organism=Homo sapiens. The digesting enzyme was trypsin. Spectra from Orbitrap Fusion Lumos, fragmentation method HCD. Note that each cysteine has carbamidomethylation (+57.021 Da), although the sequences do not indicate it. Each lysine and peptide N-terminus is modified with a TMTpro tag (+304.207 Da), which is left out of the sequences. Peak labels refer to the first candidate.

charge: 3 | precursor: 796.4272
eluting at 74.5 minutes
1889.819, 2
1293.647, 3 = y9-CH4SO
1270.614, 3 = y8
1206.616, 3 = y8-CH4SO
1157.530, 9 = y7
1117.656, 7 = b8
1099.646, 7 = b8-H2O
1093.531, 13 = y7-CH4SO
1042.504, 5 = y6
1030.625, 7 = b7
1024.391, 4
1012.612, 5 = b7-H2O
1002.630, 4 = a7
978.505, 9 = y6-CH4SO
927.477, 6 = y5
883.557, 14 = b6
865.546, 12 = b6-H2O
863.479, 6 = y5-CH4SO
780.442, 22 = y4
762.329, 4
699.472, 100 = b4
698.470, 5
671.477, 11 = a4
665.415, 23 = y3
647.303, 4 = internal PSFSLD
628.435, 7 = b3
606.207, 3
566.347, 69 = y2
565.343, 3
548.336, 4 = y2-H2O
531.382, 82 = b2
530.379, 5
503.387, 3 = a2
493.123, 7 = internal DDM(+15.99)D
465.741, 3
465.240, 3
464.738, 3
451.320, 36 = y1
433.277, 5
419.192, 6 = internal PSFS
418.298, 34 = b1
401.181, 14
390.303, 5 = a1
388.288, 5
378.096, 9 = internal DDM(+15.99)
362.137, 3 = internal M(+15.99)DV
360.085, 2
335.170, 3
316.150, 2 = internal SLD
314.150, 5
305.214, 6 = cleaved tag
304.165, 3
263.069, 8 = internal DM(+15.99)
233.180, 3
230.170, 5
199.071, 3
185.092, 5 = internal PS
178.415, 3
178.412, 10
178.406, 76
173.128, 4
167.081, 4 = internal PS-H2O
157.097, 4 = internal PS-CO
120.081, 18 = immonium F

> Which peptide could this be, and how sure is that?
LLPAPSFSLDDM(+15.99)DVDK, near certain

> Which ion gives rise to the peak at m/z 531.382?
The identity of the m/z 531.382 peak is b2: the first 2 residues (LL), charge 1+.

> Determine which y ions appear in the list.
y1, y2, y3, y4, y5, y6, y7 and y8.

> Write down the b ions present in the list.
b1, b2, b3, b4, b6, b7 and b8.

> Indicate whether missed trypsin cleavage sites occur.
Zero missed sites.